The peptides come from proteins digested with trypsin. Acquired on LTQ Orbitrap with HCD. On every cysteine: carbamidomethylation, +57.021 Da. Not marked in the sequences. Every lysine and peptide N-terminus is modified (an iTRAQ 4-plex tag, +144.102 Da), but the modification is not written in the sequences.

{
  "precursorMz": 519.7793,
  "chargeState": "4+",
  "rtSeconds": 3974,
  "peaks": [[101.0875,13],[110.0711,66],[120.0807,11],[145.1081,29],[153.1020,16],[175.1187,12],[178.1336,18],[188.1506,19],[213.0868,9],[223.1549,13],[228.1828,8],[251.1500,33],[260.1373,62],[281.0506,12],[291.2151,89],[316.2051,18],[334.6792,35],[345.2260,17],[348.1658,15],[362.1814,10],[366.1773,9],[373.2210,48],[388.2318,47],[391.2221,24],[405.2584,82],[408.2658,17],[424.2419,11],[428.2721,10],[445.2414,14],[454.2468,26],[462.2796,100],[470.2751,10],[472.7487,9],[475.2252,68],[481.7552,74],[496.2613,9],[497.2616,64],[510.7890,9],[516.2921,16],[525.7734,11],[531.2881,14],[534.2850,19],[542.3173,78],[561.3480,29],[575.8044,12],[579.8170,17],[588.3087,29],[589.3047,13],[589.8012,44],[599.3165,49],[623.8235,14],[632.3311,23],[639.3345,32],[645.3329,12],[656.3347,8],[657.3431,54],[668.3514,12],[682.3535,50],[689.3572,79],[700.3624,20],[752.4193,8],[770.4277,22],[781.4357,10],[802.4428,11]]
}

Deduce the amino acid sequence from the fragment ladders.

The precursor has m/z 519.7793 and charge 4+, which gives a neutral mass of 2075.088 Da.

Stepping through the y ions from the C-terminus, beginning from water plus a proton (19.018):
y1 291.2151: +272.1973 = K(+144.10)
y2 405.2584: +114.0433 = N
y3 542.3173: +137.0589 = H
y4 657.3431: +115.0258 = D
y5 770.4277: +113.0846 = L/I
From the end of the y ladder to the whole peptide (MH+): 1305.67 = residues left unassigned

b series, N-terminal residue first, counted from a proton (1.007):
b1 260.1373: +259.1300 = D with the terminal +144.10
b2 373.2210: +113.0837 = L/I
b3 470.2751: +97.0541 = P
b4 599.3165: +129.0414 = E
b5 700.3624: +101.0459 = T

From b 700.3624, y 770.4277 and the neutral mass: 606.31 = residues left unassigned

Reading, N- to C-terminus: DLPET{606.31}LDHNK (unresolved stretches are given as masses). Mass does not tell L from I, so L stands for either.

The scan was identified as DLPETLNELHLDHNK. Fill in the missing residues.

606.31 Da is LNELH, whose residues add up to 606.313.
Its calculated mass is 2075.089 Da, and the precursor gives 2075.088.

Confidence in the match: high
Peak annotations: 110.07: imm H, 145.11: tag ion, 223.15: internal LH-CO, 251.15: internal LH, 260.14: b1+, 291.22: y1+, 345.23: a2+, 366.18: internal HLD, 373.22: b2+, 388.23: y2-NH3+, 405.26: y2+, 445.24: y6-H2O++, 454.25: y6++, 470.28: b3+, 510.79: y7++, 542.32: y3+, 599.32: b4+, 623.82: y9-NH3++, 632.33: y9++, 639.33: y4-H2O+, 645.33: b10-NH3++, 657.34: y4+, 682.35: b5-H2O+, 700.36: b5+, 752.42: y5-H2O+, 770.43: y5+